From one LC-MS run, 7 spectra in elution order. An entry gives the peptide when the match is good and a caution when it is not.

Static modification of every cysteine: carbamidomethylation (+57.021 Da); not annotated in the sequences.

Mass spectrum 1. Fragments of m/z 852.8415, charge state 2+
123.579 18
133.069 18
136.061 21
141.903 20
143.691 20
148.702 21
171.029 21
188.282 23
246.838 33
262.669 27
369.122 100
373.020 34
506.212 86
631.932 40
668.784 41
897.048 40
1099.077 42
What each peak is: b3 369.12, y4 506.21, y12^2+ 668.78
Call: (pyro)-QPCPSDGDM(ox)VIDEDK
Estimated probability: 0.60
Next best: something unlisted (confidence 0.40)

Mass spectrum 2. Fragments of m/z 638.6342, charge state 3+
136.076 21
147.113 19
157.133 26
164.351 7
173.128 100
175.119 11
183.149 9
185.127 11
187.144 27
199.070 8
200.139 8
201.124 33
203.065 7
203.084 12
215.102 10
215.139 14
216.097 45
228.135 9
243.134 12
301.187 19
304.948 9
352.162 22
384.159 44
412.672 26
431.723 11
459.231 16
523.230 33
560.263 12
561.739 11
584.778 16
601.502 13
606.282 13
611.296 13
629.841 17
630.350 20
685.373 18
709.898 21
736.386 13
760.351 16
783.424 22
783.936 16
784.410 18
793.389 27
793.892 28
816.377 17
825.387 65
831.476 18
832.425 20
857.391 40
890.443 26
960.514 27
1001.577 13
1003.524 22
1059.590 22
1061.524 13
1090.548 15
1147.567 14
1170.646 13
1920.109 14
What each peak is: a2 173.13, y1 175.12, b2 201.12, y7-CH4SO^2+ 352.16, y7^2+ 384.16, y8^2+ 412.67, y5-CH4SO 459.23, y5 523.23, y16-CH4SO^2+ 825.39, y16^2+ 857.39, b8 890.44, b9 1003.52, b10 1090.55, b11 1147.57
Call: SIDVDRGFLSGPM(ox)GSGM(ox)R
Estimated probability: 0.90

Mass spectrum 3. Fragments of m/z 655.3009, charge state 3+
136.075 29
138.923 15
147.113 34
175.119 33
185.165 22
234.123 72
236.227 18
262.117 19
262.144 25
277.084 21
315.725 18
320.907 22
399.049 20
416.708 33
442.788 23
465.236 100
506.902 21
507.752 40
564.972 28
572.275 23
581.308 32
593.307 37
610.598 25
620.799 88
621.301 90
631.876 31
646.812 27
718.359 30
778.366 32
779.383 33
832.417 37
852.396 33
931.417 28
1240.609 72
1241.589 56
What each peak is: y1 147.11, a2 234.12, b2 262.12, y2 262.14, y8^2+ 507.75, y9^2+ 572.28, y10^2+ 620.80, y10^2+ isotope 621.30, y13^2+ 778.37, y10 1240.61
Call: NFM(ox)ESVPEPRPSEWDK
Estimated probability: 0.90

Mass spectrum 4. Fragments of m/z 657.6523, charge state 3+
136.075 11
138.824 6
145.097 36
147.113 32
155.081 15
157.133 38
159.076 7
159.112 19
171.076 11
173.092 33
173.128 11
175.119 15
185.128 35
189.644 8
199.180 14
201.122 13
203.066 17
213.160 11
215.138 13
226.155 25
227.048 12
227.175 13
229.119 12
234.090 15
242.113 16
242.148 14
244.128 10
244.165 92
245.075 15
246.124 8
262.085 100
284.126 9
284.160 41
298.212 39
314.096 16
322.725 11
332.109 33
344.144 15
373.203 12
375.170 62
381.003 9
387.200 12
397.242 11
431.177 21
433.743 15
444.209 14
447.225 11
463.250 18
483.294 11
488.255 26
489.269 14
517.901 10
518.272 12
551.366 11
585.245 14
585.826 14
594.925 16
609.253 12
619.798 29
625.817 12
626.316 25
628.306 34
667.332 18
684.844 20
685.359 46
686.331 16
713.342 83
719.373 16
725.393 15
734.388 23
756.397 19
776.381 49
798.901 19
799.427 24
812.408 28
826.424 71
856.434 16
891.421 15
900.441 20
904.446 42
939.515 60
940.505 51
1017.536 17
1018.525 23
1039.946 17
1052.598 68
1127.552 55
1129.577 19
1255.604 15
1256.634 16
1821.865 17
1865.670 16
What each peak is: a2 145.10, y1 147.11, b2-H2O 155.08, b2 173.09, y2-H2O 226.16, b3-H2O 242.11, y2 244.17, int. SDE-H2O 314.10, int. SDE 332.11, int. DEV 344.14, int. SDEV 431.18, int. LQSD 444.21, y8^2+ 463.25, b6-H2O 585.25, y11-NH3^2+ 619.80, y11^2+ 628.31, y12^2+ 684.84, y13-H2O^2+ 725.39, y13^2+ 734.39, y14^2+ 798.90, y7 812.41, y15^2+ 856.43, y16-NH3^2+ 891.42, y10 1127.55, y11 1255.60
Call: ATSDEVLQSDLSAHCIPK
Estimated probability: 0.99

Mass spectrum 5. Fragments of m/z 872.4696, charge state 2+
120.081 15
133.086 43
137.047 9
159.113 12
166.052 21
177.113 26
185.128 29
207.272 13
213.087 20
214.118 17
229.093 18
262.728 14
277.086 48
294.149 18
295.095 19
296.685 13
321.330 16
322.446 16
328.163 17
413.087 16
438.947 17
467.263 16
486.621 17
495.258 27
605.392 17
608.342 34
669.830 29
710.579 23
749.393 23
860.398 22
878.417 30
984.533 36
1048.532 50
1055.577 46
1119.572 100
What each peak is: b2 185.13, int. VNN 328.16, b5-NH3 495.26, b6-NH3 608.34, y6 749.39, y7 878.42, y9-CH4SO 984.53, y9 1048.53, y10-CH4SO 1055.58, y10 1119.57
Call: LAVNNIAGIEEVNM(ox)IK
Estimated probability: 0.90

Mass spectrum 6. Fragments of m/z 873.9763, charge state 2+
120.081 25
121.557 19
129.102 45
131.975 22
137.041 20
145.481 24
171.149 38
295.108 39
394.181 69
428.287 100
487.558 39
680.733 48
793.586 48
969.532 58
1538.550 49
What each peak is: Imm-F 120.08, y1-H2O 129.10, b2 295.11, b3 394.18, y4 428.29, y9 969.53
Call: M(ox)FVLTVAAENQVPLAK
Estimated probability: 0.90

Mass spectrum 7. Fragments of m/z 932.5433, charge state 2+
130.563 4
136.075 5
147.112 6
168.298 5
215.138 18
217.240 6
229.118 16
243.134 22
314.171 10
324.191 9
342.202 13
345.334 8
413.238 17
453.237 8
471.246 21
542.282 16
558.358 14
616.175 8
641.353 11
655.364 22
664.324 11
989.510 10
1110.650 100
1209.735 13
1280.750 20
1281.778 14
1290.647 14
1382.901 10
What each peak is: y1 147.11, a2 215.14, int. VE 229.12, b2 243.13, int. EIA 314.17, b3-H2O 324.19, b3 342.20, int. VEIA 413.24, b4-H2O 453.24, b4 471.25, y6 558.36, b6 655.36, y11 1110.65, y13 1280.75
Call: ELVEIAVPENLVGAILGK
Estimated probability: 0.90

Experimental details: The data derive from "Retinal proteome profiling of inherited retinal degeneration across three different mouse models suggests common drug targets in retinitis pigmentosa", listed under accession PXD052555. The sample material stems from Mus musculus. Frozen retinas ground in liquid nitrogen, lysed in SDC buffer, reduced with TCEP, alkylated with chloroacetamide, digested with Lys-C and trypsin, desalted on C18; label-free DDA LC-MS/MS on Q Exactive, MaxQuant/MaxLFQ quantification. Sample conditions: material: retina; genotype: Pde6b rd10 homozygous; health: retinitis pigmentosa model; time: postnatal day 38; setting: dark rearing to postnatal day 28, then cyclic light rearing for 9 days; sex: female. Proteins were proteolysed with trypsin. Spectra were recorded on Q Exactive using HCD fragmentation.